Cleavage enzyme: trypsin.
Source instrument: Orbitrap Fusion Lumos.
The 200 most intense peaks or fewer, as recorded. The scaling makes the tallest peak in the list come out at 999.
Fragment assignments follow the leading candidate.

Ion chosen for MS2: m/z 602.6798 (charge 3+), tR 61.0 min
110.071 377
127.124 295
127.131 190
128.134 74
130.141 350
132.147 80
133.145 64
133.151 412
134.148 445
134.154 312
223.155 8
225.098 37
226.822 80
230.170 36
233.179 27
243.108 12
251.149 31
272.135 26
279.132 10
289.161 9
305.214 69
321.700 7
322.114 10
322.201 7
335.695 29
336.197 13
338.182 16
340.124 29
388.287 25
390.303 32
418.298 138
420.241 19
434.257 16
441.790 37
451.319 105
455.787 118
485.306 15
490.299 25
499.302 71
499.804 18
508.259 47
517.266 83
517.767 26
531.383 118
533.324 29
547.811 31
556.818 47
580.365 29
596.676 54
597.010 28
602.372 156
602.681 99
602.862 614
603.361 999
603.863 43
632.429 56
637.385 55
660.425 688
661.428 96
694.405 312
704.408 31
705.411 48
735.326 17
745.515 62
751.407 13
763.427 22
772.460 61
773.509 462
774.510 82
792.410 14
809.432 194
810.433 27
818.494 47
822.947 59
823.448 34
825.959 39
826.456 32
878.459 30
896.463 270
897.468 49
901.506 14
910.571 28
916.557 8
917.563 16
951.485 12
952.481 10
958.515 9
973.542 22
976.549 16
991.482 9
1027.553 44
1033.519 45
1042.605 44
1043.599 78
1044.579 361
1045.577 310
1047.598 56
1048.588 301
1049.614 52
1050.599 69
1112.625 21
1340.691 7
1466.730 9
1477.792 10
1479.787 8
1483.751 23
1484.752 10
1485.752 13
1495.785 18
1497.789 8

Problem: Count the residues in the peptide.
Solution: Peptide length = 11 residues.

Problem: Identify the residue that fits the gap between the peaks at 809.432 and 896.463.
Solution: The observed gap, 87.031, agrees with the residue mass of serine (S), 87.032.

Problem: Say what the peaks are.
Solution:
y1 +K[TMTpro]: 451.319
y2 +E: 580.365
y3 +G: 637.385
y4 +G: 694.405
y5 +N[Deamidated]: 809.432
y6 +S: 896.463
y7 +H: 1033.519
y7++: 517.266
b1 +[TMTpro]-L: 418.298
b2 +L: 531.383
b3 +E: 660.425
b4 +I: 773.509
b5 +H: 910.571
b5++: 455.787
b6++ +S: 499.302
b7 +N[Deamidated]: 1112.625
b7++: 556.818
y5-NH3: 792.410
y6-H2O: 878.459
y7-H2O++: 508.259
b6-H2O++: 490.299
b7-H2O++: 547.811
a1: 390.303
a3: 632.429
a4: 745.515
precursor-H2O+++: 596.676
precursor+++: 602.681
int. IH-CO: 223.155
int. HS: 225.098
int. IH: 251.149
int. HSN[Deamidated]-H2O: 322.114
int. IHS: 338.182
int. HSN[Deamidated]: 340.124
immonium H: 110.071
intact tag: 305.214
tag reporter: 127.124
tag reporter: 127.131
tag reporter: 128.134
tag reporter: 130.141
tag reporter: 132.147
tag reporter: 133.145
tag reporter: 133.151
tag reporter: 134.148
tag reporter: 134.154
b6++ M+1: 499.804
y7++ M+1: 517.767
precursor-H2O+++ M+1: 597.010
b3 M+1: 661.428
b4 M+1: 774.510
y5 M+1: 810.433
y6 M+1: 897.468

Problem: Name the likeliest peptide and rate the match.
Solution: [TMTpro]-LLEIHSN[Deamidated]GGEK[TMTpro]
Confidence in the match: 0.99

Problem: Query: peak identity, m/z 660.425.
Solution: mz=660.425; ion=b3; description=the first 3 residues (LLE), charge 1+

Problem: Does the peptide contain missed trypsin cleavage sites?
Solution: No.

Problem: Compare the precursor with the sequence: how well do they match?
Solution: Compared with the calculated m/z (602.6799), the error amounts to -0.2 ppm.